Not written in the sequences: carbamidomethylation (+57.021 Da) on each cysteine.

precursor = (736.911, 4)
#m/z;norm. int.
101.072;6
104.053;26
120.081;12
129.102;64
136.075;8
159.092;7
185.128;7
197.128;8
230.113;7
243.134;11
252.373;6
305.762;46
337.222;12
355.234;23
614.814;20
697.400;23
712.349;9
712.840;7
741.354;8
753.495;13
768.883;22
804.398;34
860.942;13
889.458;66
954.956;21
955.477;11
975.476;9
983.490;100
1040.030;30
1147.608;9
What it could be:
1. (ac)-AKLIALTLLGMGLALFRNHQSSYQTR [90%]
Calculated mass: 2943.6117 Da
Explained intensity: 62%
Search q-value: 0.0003
Neutral mass: 2943.615 Da
Order taken from the database: A1-L3, I4-T7, G10-M11, F16-Q20, S21-R26
Annotated peaks: imm Q = 101.072 | imm M = 104.053 | imm F = 120.081 | imm Y = 136.075 | internal-IA = 185.128 | internal-QT = 230.113 | b3-H2O = 337.222 | b3 = 355.234 | y11 2+ = 712.349 | y6 = 741.354 | b7 = 753.495 | y12 2+ = 768.883 | y13 2+ = 804.398 | y14 2+ = 860.942 | y15 2+ = 889.458 | y17 2+ = 983.490 | y18 2+ = 1040.030

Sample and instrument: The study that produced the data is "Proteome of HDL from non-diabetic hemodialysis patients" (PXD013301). The biological source of the sample is Homo sapiens. Sample details: material: HDL from plasma; clinical group: hemodialysis, non-diabetic. The proteins underwent trypsin digestion. Measured on Q Exactive.